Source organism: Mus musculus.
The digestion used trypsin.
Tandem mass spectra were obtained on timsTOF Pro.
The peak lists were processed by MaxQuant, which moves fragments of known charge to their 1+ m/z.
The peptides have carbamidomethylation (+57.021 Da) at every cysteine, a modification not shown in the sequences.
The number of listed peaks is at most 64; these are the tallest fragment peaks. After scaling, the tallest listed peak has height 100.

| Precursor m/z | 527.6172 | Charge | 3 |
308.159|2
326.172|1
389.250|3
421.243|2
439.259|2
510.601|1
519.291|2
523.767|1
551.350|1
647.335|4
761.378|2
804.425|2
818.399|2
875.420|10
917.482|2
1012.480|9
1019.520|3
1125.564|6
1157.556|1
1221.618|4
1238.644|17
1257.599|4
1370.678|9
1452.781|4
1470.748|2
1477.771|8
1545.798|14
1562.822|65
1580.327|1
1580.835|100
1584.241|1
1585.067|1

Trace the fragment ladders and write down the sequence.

The precursor m/z of 527.6172 at charge 3+ translates to a neutral mass of 1579.830 Da.

y series, read from the C-terminus, beginning at water plus a proton (19.018):
y 389.250: +370.232 = unidentified residues
y 647.335: +258.085 = tentatively E + E
y 761.378: +114.043 = N
y 818.399: +57.021 = G
y 875.420: +57.021 = G
y 1012.480: +137.060 = H
y 1125.564: +113.084 = L/I
y 1238.644: +113.080 = L/I
y 1452.781: +214.137 = perhaps L/I + T (order unknown)
Delta mass, final y ion to intact peptide (MH+): 128.06 = Q

Sequence with mass gaps: Q(214.137 Da)LLHGGN(258.085 Da)(370.232 Da). Leu and Ile weigh the same, so both are written L.

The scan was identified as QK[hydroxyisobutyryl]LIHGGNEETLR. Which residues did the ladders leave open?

214.137: K[hydroxyisobutyryl], 214.132 by calculation
258.085: EE, 258.085 by calculation
370.232: TLR, 370.233 by calculation
Calculated mass 1579.832 Da; observed 1579.830 Da.

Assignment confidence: 90%
Peak assignments: 326.172 b2-NH3, 389.250 y3, 439.259 b3-NH3, 523.767 b9-NH3++, 551.350 b4-H2O, 647.335 y5, 761.378 y6, 818.399 y7, 875.420 y8, 917.482 b8-NH3, 1012.480 y9, 1125.564 y10, 1221.618 y11-NH3, 1238.644 y11, 1452.781 y12, 1580.835 parent